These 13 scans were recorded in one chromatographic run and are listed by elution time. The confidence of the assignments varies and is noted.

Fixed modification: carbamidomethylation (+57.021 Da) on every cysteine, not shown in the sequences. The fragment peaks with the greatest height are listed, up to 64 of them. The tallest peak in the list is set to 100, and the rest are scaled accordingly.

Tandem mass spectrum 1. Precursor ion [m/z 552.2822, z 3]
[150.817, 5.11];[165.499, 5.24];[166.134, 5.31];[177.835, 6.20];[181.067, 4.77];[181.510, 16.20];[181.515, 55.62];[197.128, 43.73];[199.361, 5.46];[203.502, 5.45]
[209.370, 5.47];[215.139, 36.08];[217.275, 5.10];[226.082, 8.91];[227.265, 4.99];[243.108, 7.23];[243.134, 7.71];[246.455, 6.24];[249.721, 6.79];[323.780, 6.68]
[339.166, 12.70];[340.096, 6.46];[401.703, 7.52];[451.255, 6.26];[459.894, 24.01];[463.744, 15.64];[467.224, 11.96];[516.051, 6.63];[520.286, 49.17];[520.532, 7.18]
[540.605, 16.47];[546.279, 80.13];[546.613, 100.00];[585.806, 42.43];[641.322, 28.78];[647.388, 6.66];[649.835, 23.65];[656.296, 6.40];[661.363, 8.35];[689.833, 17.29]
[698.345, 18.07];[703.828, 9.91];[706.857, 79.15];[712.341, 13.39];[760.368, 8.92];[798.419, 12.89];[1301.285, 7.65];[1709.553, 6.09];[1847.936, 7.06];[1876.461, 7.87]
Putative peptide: EINQMLQHETQRK
Reliability: near certain
PTMs: none
From protein: Flagellar associated protein (CHLRE_03g171900v5, A0A2K3DX53)
Assignments: 546.61 (p-H2O^3 iso1) | 546.28 (p-H2O^3) | 706.86 (y11^2) | 520.29 (y8^2) | 585.81 (y9^2) | 215.14 (a2) | 641.32 (y10-NH3^2) | 649.84 (y10^2) | 698.35 (y11-NH3^2) | 463.74 (y7^2) | 798.42 (y6) | 339.17 (b3-H2O) | 467.22 (b4-H2O) | 661.36 (y5) | 243.13 (b2) | 243.11 (int NQ)

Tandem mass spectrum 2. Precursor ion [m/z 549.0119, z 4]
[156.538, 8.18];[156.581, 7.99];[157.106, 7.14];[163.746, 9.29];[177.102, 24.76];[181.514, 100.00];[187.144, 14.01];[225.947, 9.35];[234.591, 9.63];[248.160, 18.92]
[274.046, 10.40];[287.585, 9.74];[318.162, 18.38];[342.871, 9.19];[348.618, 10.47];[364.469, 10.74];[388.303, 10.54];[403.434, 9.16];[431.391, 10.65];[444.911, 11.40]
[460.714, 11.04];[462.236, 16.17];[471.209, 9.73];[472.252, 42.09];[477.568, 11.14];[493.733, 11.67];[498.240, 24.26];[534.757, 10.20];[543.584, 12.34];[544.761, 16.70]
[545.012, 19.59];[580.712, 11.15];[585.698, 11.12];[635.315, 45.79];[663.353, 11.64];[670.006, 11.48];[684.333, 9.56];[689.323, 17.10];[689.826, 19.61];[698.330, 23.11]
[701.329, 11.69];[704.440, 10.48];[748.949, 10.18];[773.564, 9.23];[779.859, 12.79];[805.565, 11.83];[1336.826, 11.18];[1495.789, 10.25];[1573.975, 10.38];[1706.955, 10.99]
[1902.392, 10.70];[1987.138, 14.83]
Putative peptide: GFKESDKPNFTGSYYSHTK
Reliability: very likely
PTMs: none
From protein: NAD-dependent epimerase/dehydratase (EZY22, A2PZD2)
Assignments: 635.32 (y5) | 472.25 (y4) | 177.10 (a2) | 698.33 (b13^2) | 689.83 (b13-H2O^2 iso1) | 545.01 (p-NH3^4 iso1) | 248.16 (y2) | 318.16 (y5^2) | 689.32 (b13-H2O^2) | 544.76 (p-NH3^4) | 462.24 (b4) | 779.86 (b14^2) | 701.33 (y12^2) | 493.73 (b9-NH3^2) | 534.76 (y18^4)

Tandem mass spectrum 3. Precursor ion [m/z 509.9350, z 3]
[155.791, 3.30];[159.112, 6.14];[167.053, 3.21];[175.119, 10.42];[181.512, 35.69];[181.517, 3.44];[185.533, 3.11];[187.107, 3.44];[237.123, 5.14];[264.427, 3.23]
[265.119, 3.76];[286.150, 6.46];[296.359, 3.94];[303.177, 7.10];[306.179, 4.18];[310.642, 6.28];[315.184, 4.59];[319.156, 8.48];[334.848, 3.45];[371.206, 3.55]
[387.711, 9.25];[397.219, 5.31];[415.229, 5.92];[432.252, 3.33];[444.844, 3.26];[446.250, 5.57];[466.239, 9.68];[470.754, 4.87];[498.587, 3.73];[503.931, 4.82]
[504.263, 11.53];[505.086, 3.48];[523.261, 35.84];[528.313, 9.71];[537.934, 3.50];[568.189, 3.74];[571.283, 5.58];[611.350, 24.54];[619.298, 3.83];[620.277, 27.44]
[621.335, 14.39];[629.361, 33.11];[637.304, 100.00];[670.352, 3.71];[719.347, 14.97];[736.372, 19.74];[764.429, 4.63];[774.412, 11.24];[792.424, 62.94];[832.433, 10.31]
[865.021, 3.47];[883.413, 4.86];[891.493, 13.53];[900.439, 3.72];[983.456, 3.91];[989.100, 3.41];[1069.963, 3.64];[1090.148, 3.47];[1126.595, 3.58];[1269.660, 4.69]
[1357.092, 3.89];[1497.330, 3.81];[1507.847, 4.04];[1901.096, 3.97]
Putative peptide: KGQTLTYVNGYQR
Reliability: near certain
PTMs: none
From protein: RIB72 protein (CHLRE_02g091700v5, Q8LKK4)
Assignments: 637.30 (y5) | 792.42 (b7) | 523.26 (y4) | 629.36 (b6) | 620.28 (y5-NH3) | 611.35 (b6-H2O) | 736.37 (y6) | 719.35 (y6-NH3) | 891.49 (b8) | 504.26 (p-NH3^3) | 774.41 (b7-H2O) | 175.12 (y1) | 528.31 (b5) | 466.24 (y3) | 387.71 (b7-H2O^2) | 319.16 (y5^2) | 303.18 (y2) | 286.15 (y2-NH3) | 310.64 (y5-NH3^2) | 415.23 (b4) | 446.25 (b8^2) | 397.22 (b4-H2O) | 237.12 (int TY-CO) | 503.93 (p-H2O^3) | 764.43 (a7) | 315.18 (b6^2) | 306.18 (b6-H2O^2) | 983.46 (y8-NH3) | 265.12 (int TY)

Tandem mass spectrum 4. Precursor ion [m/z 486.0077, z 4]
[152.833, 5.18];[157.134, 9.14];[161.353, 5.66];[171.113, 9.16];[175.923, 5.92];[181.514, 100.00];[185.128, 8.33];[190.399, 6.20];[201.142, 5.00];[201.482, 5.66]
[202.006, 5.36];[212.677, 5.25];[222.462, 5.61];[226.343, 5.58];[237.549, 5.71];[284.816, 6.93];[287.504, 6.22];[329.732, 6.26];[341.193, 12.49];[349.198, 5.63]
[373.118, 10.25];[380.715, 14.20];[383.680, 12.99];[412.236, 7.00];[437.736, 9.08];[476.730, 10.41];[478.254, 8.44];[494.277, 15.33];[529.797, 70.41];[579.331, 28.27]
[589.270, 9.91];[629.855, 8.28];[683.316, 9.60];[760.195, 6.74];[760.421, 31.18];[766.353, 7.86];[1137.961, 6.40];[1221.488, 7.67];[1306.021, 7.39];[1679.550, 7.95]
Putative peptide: GPVWNETVALNPGKHHGK
Reliability: very likely
PTMs: none
From protein: Uncharacterized protein (CHLRE_16g650450v5, A0A2K3CSS5)
Assignments: 529.80 (y10^2) | 760.42 (y7) | 579.33 (y11^2) | 494.28 (y9^2) | 380.72 (y7^2) | 341.19 (y3) | 683.32 (b6) | 171.11 (int VA) | 157.13 (int AL-CO) | 437.74 (y8^2) | 478.25 (y4) | 185.13 (int AL) | 629.86 (y12^2) | 766.35 (b7-H2O)

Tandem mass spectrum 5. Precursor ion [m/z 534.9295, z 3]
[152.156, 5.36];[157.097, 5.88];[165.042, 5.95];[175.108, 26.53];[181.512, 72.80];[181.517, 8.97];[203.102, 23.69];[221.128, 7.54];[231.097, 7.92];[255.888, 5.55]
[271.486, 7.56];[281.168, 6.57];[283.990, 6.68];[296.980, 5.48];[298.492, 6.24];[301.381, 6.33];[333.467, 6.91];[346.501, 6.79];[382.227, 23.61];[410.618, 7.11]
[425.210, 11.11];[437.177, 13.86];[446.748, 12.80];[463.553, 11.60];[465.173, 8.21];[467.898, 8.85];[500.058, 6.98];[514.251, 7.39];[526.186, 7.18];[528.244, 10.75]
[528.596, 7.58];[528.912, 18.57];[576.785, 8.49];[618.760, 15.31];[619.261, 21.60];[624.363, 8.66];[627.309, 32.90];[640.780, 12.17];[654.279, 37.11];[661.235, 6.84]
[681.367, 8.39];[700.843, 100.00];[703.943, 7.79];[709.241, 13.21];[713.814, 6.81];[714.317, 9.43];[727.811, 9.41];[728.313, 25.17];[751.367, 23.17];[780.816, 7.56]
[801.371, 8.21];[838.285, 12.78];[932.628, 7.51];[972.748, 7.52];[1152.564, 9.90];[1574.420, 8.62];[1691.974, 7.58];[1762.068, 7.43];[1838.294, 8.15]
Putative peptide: TTFTDVQETYNRK
Reliability: very likely
PTMs: none
From protein: Intraflagellar transport protein 57 (IFT57, Q2XQY7)
Assignments: 700.84 (y11^2) | 627.31 (y10^2) | 175.11 (a2) | 203.10 (b2) | 751.37 (y12^2) | 1152.56 (y9) | 576.79 (y9^2) | 681.37 (y5)

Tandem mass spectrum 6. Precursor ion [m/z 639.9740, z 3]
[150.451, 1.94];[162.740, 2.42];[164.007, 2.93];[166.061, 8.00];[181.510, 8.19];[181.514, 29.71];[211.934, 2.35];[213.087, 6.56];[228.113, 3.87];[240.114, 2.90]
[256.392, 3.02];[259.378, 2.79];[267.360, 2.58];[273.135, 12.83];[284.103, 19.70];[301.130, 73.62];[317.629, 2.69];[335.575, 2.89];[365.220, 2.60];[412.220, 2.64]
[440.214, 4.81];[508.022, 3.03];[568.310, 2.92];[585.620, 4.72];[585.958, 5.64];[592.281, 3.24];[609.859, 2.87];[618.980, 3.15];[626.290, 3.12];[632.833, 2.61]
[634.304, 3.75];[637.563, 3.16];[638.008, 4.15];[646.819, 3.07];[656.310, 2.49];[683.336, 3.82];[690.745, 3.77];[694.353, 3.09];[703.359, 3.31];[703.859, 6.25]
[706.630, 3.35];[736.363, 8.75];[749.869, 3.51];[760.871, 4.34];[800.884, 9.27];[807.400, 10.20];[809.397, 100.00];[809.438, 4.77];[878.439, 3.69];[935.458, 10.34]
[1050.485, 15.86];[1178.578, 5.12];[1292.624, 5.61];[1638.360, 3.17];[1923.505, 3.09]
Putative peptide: YHPDINKDGAAGDEFLR
Reliability: near certain
PTMs: none
Assignments: 809.40 (y15^2) | 301.13 (b2) | 1050.49 (y10) | 273.14 (a2) | 935.46 (y9) | 807.40 (y7) | 800.88 (y15-NH3^2) | 736.36 (y6) | 213.09 (int PD) | 585.96 (y16^3 iso1) | 1292.62 (y12) | 1178.58 (y11) | 440.21 (int PDIN) | 585.62 (y16^3) | 760.87 (y14^2) | 683.34 (int PDINKD) | 634.30 (p-NH3^3) | 878.44 (y8) | 703.36 (y13^2) | 626.29 (b5) | 694.35 (y13-H2O^2) | 646.82 (y12^2) | 568.31 (int PDINK)

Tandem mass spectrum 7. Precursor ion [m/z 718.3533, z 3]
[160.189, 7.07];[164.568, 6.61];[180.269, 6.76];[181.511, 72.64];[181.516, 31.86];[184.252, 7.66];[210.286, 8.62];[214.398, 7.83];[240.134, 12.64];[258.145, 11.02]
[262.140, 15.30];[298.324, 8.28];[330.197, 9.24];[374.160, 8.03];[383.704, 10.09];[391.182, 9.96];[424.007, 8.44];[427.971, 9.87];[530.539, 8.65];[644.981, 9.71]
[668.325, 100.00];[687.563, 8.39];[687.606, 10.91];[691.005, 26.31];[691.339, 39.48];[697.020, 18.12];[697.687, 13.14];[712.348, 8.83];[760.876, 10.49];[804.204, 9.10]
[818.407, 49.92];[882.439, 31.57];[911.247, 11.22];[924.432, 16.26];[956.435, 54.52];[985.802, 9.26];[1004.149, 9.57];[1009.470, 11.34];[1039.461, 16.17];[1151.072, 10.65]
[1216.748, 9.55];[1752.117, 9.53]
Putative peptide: no reliable match

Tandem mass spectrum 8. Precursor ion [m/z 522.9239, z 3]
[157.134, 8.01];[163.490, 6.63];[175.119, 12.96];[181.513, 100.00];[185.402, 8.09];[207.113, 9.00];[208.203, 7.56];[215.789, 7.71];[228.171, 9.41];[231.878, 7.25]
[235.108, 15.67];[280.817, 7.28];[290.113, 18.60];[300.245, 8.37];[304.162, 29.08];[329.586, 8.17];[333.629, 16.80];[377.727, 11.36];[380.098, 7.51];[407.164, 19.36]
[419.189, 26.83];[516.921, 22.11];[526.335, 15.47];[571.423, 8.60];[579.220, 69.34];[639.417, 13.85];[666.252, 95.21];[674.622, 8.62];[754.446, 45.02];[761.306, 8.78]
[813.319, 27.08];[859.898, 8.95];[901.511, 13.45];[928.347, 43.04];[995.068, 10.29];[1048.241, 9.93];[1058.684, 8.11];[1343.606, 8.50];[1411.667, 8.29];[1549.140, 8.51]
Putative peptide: VKVQALDFSCDER
Reliability: near certain
PTMs: only the fixed ones
Assignments: 666.25 (y5) | 579.22 (y4) | 754.45 (b7) | 928.35 (y7) | 304.16 (y2) | 813.32 (y6) | 419.19 (y3) | 516.92 (p-H2O^3) | 407.16 (y6^2) | 290.11 (y4^2) | 333.63 (y5^2) | 235.11 (int FS) | 526.34 (b5) | 639.42 (b6) | 901.51 (b8) | 175.12 (y1) | 377.73 (b7^2) | 228.17 (b2) | 207.11 (int FS-CO)

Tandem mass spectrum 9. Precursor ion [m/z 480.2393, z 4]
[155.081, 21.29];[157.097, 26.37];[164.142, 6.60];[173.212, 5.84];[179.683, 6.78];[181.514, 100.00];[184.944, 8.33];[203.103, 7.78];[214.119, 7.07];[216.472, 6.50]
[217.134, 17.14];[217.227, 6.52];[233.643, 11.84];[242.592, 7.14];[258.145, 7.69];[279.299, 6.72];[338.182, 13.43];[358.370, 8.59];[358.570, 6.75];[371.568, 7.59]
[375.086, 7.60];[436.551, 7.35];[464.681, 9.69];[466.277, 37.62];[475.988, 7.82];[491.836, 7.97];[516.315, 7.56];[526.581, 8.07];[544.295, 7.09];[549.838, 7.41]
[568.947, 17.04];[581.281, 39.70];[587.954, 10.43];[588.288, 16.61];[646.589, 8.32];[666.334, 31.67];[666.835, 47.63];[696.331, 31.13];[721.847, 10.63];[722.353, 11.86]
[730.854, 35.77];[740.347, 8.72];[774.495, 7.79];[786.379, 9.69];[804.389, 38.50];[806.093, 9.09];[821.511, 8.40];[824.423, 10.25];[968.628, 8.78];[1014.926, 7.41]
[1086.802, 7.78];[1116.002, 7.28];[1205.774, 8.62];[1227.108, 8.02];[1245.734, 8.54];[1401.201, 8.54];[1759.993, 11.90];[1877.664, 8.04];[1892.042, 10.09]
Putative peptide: GVGPFEGLSSYKDDYRK
Reliability: near certain
PTMs: none
From protein: Uncharacterized protein (CHLRE_06g278194v5, A8J907)
Assignments: 666.84 (y11^2 iso1) | 581.28 (y9^2) | 804.39 (y13^2) | 466.28 (y3) | 730.85 (y12^2) | 666.33 (y11^2) | 696.33 (y5) | 157.10 (b2) | 568.95 (y14^3) | 588.29 (y15^3 iso1) | 722.35 (y12-H2O^2 iso1) | 233.64 (y3^2) | 721.85 (y12-H2O^2) | 587.95 (y15^3) | 824.42 (y6) | 475.99 (p-NH3^4) | 258.15 (int GLS) | 214.12 (b3)

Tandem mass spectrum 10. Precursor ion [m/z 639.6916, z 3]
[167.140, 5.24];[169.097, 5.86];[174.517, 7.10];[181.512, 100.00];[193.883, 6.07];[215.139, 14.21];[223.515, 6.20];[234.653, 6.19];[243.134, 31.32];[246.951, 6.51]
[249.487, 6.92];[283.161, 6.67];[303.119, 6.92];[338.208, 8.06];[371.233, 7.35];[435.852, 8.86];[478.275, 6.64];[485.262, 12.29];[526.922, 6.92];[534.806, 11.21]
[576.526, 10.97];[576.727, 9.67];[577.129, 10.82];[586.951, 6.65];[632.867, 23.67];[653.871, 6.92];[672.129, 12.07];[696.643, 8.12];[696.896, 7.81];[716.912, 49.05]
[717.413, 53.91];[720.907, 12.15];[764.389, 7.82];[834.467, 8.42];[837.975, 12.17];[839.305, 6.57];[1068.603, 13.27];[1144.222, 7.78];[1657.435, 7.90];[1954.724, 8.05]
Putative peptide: ELLEPAPVPATKVPGAAEK
Reliability: toss-up
Assignments: 717.41 (y15^2 iso1) | 716.91 (y15^2) | 243.13 (b2) | 632.87 (y13^2) | 215.14 (a2) | 1068.60 (y11) | 485.26 (b4) | 837.98 (y17^2) | 534.81 (y11^2) | 338.21 (b3-H2O)

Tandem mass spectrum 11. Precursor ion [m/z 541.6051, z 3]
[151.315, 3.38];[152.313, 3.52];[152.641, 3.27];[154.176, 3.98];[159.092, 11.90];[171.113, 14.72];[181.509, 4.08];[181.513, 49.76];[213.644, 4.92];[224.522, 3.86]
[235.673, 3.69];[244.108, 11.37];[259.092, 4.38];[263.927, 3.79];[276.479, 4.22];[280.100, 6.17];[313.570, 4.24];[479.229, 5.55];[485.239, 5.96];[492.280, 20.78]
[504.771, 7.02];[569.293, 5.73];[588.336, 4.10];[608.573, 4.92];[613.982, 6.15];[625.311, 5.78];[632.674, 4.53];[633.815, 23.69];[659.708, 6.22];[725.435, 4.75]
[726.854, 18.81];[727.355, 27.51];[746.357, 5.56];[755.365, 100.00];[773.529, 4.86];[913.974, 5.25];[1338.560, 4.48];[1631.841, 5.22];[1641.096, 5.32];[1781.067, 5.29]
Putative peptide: IGWEESEQKEFLK
Reliability: very likely
PTMs: none
From protein: Uncharacterized protein (CHLRE_07g325751v5, A0A2K3DJH0)
Assignments: 755.37 (y12^2) | 727.36 (y11^2 iso1) | 633.82 (y10^2) | 726.85 (y11^2) | 171.11 (b2) | 159.09 (imm. W) | 244.11 (int GW) | 504.77 (y8^2) | 569.29 (y9^2) | 746.36 (y12-H2O^2) | 259.09 (int EE)

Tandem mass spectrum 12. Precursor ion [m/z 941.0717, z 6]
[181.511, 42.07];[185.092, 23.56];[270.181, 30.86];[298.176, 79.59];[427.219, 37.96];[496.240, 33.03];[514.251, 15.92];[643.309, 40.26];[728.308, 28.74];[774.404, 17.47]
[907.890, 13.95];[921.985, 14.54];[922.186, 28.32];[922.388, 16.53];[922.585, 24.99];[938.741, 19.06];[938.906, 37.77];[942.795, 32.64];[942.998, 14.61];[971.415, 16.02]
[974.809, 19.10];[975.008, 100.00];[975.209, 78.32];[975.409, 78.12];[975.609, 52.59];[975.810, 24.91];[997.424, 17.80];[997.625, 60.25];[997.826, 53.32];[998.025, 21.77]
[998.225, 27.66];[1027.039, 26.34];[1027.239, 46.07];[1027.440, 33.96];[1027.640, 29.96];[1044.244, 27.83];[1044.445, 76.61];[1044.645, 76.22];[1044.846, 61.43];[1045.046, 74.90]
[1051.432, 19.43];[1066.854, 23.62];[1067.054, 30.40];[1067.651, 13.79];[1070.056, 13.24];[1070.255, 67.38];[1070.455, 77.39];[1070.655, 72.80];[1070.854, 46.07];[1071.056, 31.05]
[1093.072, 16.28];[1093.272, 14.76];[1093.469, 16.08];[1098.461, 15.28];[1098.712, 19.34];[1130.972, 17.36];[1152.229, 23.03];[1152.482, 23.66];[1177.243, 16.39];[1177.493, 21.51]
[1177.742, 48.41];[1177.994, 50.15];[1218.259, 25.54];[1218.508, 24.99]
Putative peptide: unidentified

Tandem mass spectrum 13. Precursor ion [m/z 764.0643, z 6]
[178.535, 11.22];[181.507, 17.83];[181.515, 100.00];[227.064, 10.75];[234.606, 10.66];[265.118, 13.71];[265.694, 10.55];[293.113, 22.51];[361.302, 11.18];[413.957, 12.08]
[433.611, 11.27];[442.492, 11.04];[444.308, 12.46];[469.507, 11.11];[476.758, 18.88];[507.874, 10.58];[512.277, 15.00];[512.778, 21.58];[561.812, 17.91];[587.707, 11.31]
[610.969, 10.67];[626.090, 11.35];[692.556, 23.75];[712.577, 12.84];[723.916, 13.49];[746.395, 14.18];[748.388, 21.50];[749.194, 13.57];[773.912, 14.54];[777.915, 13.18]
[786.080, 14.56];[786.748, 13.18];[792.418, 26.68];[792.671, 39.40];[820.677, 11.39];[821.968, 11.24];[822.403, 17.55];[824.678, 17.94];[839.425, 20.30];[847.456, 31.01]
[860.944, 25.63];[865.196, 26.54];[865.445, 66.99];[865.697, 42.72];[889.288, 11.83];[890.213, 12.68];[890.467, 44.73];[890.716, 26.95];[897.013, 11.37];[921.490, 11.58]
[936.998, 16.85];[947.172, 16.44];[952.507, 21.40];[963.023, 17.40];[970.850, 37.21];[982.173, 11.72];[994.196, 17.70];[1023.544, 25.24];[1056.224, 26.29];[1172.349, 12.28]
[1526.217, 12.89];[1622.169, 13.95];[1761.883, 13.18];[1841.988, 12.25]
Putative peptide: no peptide assigned

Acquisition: Organism: Chlamydomonas reinhardtii. Recorded for this sample: strain: CC-4422 (dhc1b-3, mt+); genotype: dhc1b-3 temperature-sensitive dynein-2 heavy chain mutant; material: cilia; treatment: 34 °C for 10 hours, in situ DSSO cross-linking; medium: Tris-acetate-phosphate (TAP); extract: DSSO cross-linked peptides, size exclusion chromatography fraction; fraction: SEC A2. The proteins underwent trypsin digestion. The peptides were measured on Orbitrap Eclipse.